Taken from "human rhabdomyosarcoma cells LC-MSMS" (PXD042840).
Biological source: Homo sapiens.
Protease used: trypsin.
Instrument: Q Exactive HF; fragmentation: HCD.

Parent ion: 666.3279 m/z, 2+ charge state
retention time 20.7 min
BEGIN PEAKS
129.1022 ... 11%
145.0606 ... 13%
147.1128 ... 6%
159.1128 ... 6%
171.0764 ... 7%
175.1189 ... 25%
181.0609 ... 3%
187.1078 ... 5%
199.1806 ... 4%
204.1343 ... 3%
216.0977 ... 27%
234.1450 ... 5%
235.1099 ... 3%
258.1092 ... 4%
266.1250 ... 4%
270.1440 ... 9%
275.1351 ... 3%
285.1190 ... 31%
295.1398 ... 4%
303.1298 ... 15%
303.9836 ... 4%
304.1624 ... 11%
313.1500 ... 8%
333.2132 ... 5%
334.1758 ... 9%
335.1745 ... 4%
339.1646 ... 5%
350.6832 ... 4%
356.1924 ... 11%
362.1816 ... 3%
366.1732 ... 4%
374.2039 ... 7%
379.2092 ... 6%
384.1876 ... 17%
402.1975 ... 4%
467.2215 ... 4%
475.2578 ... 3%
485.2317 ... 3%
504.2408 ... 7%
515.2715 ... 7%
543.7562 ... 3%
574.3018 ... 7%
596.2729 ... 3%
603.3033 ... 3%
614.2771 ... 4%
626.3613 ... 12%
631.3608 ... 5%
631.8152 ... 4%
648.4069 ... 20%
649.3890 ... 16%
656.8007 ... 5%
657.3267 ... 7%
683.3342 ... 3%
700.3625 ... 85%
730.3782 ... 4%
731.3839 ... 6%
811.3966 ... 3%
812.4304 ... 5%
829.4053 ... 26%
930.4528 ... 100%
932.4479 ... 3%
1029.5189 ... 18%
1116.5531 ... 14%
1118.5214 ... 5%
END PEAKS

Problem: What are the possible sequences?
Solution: SGASVTEPVAEER
Posterior probability: 0.99
Also possible: none close

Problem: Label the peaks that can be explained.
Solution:
y1 175.12
y2 304.16
y4 504.24
y5 603.30
y6 700.36
y6(2+) 350.68
y7 829.41
y8 930.45
y9 1029.52
y10 1116.55
b2 145.06
b3 216.10
b4 303.13
b5 402.20
y6-NH3 683.33
y7-H2O 811.40
b4-H2O 285.12
b5-H2O 384.19
b6-H2O 485.23
b7-H2O 614.28
a4 275.14
a5 374.20
prec-H2O(2+) 657.33
internal SV-CO 159.11
internal SV 187.11